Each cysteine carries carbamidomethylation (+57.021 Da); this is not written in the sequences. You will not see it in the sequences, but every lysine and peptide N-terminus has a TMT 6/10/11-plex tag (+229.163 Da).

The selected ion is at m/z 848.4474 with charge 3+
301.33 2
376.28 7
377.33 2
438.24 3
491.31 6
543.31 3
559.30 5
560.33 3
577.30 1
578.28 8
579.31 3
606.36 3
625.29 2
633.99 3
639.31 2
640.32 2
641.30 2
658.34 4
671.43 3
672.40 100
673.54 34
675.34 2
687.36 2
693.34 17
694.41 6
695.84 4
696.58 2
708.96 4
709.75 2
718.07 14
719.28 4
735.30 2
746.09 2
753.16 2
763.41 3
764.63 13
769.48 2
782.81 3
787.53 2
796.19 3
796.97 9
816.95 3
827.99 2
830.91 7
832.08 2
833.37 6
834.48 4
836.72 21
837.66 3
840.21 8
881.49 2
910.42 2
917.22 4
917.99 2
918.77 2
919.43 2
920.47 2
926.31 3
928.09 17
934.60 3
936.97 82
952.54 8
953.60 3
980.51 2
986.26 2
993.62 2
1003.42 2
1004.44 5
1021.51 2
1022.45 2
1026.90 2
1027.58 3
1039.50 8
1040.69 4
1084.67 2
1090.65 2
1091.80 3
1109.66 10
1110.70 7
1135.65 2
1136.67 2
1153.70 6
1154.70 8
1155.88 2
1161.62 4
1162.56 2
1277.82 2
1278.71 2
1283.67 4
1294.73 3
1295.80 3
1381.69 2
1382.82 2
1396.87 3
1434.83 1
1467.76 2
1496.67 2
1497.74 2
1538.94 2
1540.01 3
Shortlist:
1. DTLLPPNEPALNSTSADSDK (99%)
Monoisotopic mass: 2542.3168 Da
Precursor mass error: +1.4 ppm
Explained intensity: 42%
Protein: Integral membrane protein (PAPYR_933, A0ABQ8UU03)
Residues: 81-100
Protein's organism: Paratrimastix pyriformis
Precursor neutral mass: 2542.320 Da
Fragment annotation: 376.28 = y1, 377.33 = y1 M+1, 491.31 = y2, 559.30 = b3, 578.28 = y3, 579.31 = y3 M+1, 633.99 = y10^2+, 639.31 = b10^2+, 672.40 = b4, 673.54 = b4 M+1, 675.34 = y4-18, 693.34 = y4, 694.41 = y4 M+1, 718.07 = y12^2+, 769.48 = b5, 881.49 = b15-18^2+, 1021.51 = y8-18, 1039.50 = y8, 1040.69 = y8 M+1, 1109.66 = b8, 1110.70 = b8 M+1, 1153.70 = y9

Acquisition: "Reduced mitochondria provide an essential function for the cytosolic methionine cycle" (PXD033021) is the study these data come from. The sample analysed here came from Paratrimastix pyriformis. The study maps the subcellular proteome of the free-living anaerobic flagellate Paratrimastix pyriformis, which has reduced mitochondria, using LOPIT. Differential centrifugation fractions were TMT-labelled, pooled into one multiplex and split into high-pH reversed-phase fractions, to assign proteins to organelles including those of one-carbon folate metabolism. Recorded for this sample: material: cells; tmt channels: differential centrifugation subcellular fractions (LOPIT). Cleaved with trypsin. Precursors were fragmented using CID; instrument: Orbitrap Fusion. Expect fragment mass errors of up to 0.5 m/z.